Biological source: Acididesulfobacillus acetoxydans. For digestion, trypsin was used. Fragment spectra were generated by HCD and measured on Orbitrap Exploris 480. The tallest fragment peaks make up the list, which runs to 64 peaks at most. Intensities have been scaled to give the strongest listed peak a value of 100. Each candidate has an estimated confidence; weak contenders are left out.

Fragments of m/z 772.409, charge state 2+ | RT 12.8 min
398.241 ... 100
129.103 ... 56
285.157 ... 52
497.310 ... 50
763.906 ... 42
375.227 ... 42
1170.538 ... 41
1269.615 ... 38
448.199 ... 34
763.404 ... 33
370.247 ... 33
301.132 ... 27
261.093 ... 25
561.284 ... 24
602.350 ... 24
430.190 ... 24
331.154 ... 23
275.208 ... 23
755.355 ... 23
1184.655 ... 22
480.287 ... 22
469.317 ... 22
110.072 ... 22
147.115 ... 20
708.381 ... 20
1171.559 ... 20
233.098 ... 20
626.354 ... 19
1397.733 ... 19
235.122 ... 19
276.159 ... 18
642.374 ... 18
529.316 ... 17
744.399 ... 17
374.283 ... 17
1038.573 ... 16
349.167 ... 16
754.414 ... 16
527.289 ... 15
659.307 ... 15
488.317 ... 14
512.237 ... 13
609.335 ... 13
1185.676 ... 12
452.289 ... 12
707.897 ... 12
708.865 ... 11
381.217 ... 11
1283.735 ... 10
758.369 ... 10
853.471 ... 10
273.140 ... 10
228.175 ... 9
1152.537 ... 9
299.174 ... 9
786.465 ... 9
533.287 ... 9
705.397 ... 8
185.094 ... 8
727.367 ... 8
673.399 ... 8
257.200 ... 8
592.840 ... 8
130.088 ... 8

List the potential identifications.
EMVGQGRPWEVKK
Estimated confidence: 99%
Alternatives: n/a

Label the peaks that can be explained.
- 129.10: y1-H2O+
- 285.16: int(VGQ)
- 763.91: precursor-NH3++
- 1170.54: b10+
- 1269.62: b11+
- 763.40: precursor-H2O++
- 261.09: b2+
- 275.21: y2+
- 1184.66: y10+
- 147.12: y1+
- 233.10: a2+
- 1397.73: y12-NH3+
- 642.37: y11++
- 374.28: y3+
- 512.24: b9-H2O++
- 707.90: y12++
- 1283.74: y11+
- 758.37: b7+
- 1152.54: b10-H2O+
- 786.47: y6+
- 257.20: y2-H2O+
- 592.84: y10++
- 130.09: y1-NH3+

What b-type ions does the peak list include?
b2, b7, b10 and b11.